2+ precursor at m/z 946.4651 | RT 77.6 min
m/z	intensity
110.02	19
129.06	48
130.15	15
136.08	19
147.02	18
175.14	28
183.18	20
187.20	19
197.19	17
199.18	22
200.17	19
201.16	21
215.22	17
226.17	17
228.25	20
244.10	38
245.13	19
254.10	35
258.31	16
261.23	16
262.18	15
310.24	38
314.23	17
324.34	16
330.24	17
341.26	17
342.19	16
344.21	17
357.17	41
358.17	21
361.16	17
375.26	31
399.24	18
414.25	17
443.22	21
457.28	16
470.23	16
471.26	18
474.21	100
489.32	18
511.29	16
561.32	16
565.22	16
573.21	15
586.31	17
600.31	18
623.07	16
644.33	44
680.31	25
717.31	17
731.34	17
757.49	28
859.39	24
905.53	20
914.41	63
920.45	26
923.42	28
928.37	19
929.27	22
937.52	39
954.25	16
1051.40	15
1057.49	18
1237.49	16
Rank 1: ESLASEAM[Oxidation]HYLGIPTTR
Estimated probability: 90%
Modifications: oxidation on M8 | Molecular formula: C81H130N22O28S | Precursor mass error: +0.6 ppm | Bonds covered: 7 of 16 | Precursor neutral mass: 1890.916 Da | Residues whose order the peaks leave open: E1-L3, A4-M8, G12-I13, P14-T16
Labelled peaks:
* 110.02 = Imm-H
* 136.08 = Imm-Y
* 175.14 = y1
* 330.24 = b3
* 470.23 = b5-H2O
* 474.21 = y4
* 644.33 = y6
* 757.49 = y7
* 859.39 = b16 2+
* 920.45 = y8
* 937.52 = parent-H2O 2+
* 1057.49 = y9

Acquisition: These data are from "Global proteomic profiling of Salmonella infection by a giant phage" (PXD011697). The sample was taken from Salmonella phage SPN3US. Proteolysis was carried out with trypsin. Data acquired on Orbitrap Fusion Lumos. Expect fragment mass errors of up to 0.5 m/z.